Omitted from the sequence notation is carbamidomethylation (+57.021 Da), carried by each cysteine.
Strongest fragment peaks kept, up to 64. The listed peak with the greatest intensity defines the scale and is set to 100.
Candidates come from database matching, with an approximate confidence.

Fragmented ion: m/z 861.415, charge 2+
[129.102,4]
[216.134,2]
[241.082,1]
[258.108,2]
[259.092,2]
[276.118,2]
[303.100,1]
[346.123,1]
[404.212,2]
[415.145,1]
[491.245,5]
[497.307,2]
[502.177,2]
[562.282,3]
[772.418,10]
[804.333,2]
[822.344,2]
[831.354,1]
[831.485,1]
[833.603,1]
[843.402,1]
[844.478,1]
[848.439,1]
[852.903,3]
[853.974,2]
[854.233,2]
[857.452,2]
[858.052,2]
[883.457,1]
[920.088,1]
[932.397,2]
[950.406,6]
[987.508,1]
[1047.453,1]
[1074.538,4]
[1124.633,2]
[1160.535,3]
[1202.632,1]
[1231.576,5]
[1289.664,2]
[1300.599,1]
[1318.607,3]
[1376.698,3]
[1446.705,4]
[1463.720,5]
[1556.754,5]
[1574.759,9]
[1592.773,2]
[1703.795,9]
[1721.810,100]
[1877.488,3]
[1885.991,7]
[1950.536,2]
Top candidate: (+42.01)-SESSSKSSQPLASKQE
Certainty: near certain, 99%
Modifications: acetylation on the N-terminus
Chemical formula: C69H116N20O31
Monoisotopic mass: 1720.8115 Da
Explained intensity: 82%
Backbone bonds with an ion: 15 of 15
Measured neutral mass: 1720.815 Da
Peak identities:
- b2-H2O, 241.08
- y2-H2O, 258.11
- b2, 259.09
- y2, 276.12
- b3, 346.12
- y3, 404.21
- b4-H2O, 415.15
- y4, 491.25
- int(PLASK), 497.31
- b5-H2O, 502.18
- y5, 562.28
- y7, 772.42
- b8-H2O, 804.33
- b8, 822.34
- precursor-NH3++, 852.90
- y8-NH3, 883.46
- b9-H2O, 932.40
- b9, 950.41
- y9, 987.51
- b10, 1047.45
- y10, 1074.54
- b11, 1160.54
- y11, 1202.63
- b12, 1231.58
- y12, 1289.66
- b13-H2O, 1300.60
- b13, 1318.61
- y13, 1376.70
- b14, 1446.71
- y14, 1463.72
- b15-H2O, 1556.75
- b15, 1574.76
- y15, 1592.77
- precursor, 1721.81

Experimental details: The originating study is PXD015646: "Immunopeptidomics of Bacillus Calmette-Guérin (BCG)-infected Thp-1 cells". Experimental condition: organism: Homo sapiens infected with Mycobacterium bovis BCG; strain: THP-1; material: macrophage-like cells (PMA-differentiated); treatment: infection with BCG-GFP; extract: HLA class I-bound peptides (W6/32 immunoprecipitation); fraction: pooled odd HPLC fractions. The workflow contained no protease digestion step. Instrument for these spectra: Orbitrap Fusion Lumos.